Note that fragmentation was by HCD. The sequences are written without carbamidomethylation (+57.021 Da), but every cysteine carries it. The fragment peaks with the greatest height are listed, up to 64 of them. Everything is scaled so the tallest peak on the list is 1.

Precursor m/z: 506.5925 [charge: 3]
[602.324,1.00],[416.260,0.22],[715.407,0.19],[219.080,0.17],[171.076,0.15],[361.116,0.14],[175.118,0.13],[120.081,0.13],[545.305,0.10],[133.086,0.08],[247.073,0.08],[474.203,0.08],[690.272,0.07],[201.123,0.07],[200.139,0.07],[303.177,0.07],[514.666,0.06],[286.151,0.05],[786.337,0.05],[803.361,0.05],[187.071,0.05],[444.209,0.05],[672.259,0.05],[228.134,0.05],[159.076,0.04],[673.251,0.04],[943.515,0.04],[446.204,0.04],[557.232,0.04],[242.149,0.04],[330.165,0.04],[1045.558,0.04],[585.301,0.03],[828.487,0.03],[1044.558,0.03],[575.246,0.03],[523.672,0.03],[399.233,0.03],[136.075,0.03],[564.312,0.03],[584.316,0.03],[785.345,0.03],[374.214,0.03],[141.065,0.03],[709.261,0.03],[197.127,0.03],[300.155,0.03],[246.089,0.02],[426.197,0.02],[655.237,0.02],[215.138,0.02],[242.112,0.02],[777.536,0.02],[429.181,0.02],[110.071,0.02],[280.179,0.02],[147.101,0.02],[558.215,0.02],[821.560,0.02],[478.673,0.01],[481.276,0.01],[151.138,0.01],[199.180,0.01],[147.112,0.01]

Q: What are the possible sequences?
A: {"DMNLTDLLGELQR": 0.99}

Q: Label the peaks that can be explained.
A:
159.076 int(GE-CO)
175.118 y1
187.071 int(GE)
197.127 int(LT-H2O)
200.139 int(NL-CO)
215.138 int(LT)
219.080 a2
228.134 int(NL)
242.149 int(LQ)
246.089 int(MN)
247.073 b2
286.151 y2-NH3
300.155 int(LGE)
303.177 y2
330.165 int(LTD)
361.116 b3
399.233 y3-NH3
416.260 y3
444.209 int(NLTD)
446.204 a4
474.203 b4
545.305 y4
557.232 b5-H2O
558.215 b5-NH3
575.246 b5
584.316 y5-H2O
585.301 y5-NH3
602.324 y5
672.259 b6-H2O
673.251 b6-NH3
690.272 b6
715.407 y6
785.345 b7-H2O
786.337 b7-NH3
803.361 b7
828.487 y7
943.515 y8
1044.558 y9
1045.558 y9 isotope

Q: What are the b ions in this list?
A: b2, b3, b4, b5, b6 and b7.

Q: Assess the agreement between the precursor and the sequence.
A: Error in ppm: +0.1 (calculated m/z 506.5925).